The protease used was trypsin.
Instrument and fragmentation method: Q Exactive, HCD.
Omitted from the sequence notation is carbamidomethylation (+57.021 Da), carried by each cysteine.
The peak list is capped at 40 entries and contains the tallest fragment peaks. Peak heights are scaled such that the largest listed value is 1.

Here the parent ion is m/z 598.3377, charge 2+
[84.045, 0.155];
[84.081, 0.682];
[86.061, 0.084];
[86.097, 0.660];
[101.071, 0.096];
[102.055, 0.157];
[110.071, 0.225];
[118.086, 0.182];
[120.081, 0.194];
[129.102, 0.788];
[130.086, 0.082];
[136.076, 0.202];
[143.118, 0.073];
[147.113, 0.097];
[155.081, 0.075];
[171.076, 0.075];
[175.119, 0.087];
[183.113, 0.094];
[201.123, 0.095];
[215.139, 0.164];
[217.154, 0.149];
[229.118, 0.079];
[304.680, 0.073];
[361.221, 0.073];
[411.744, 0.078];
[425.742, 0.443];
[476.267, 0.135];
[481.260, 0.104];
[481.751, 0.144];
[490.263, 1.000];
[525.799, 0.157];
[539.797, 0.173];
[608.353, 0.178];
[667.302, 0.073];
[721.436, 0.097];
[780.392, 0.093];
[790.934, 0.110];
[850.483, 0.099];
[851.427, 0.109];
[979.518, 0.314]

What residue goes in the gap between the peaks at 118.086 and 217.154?
The observed gap, 99.068, agrees with the residue mass of valine (V), 99.068.

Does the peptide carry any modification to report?
No reportable modification.

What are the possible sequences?
- KALTGHLEEVV (confidence 99%)

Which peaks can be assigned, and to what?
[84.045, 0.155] immonium E-H2O;
[84.081, 0.682] immonium K-NH3;
[86.061, 0.084] unassigned;
[86.097, 0.660] immonium L/I;
[101.071, 0.096] unassigned;
[102.055, 0.157] immonium E;
[110.071, 0.225] immonium H;
[118.086, 0.182] y_1;
[120.081, 0.194] unassigned;
[129.102, 0.788] unassigned;
[130.086, 0.082] unassigned;
[136.076, 0.202] unassigned;
[143.118, 0.073] unassigned;
[147.113, 0.097] unassigned;
[155.081, 0.075] unassigned;
[171.076, 0.075] unassigned;
[175.119, 0.087] unassigned;
[183.113, 0.094] b_2-NH3;
[201.123, 0.095] EV-CO internal;
[215.139, 0.164] LT internal;
[217.154, 0.149] y_2;
[229.118, 0.079] EV internal;
[304.680, 0.073] b_6^2;
[361.221, 0.073] b_7^2;
[411.744, 0.078] unassigned;
[425.742, 0.443] b_8^2;
[476.267, 0.135] unassigned;
[481.260, 0.104] b_9-H2O^2;
[481.751, 0.144] b_9-NH3^2;
[490.263, 1.000] b_9^2;
[525.799, 0.157] unassigned;
[539.797, 0.173] b_10^2;
[608.353, 0.178] b_6;
[667.302, 0.073] unassigned;
[721.436, 0.097] b_7;
[780.392, 0.093] unassigned;
[790.934, 0.110] unassigned;
[850.483, 0.099] b_8;
[851.427, 0.109] unassigned;
[979.518, 0.314] b_9

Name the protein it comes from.
Annexin A1 (ANXA1, P04083), residues 98 to 108.

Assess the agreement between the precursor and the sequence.
The m/z should be 598.3377 in theory, so the error is 0.0 ppm.

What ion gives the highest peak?
mz=490.263; ion=b_9^2; description=the first 9 residues (KALTGHLEE), charge 2+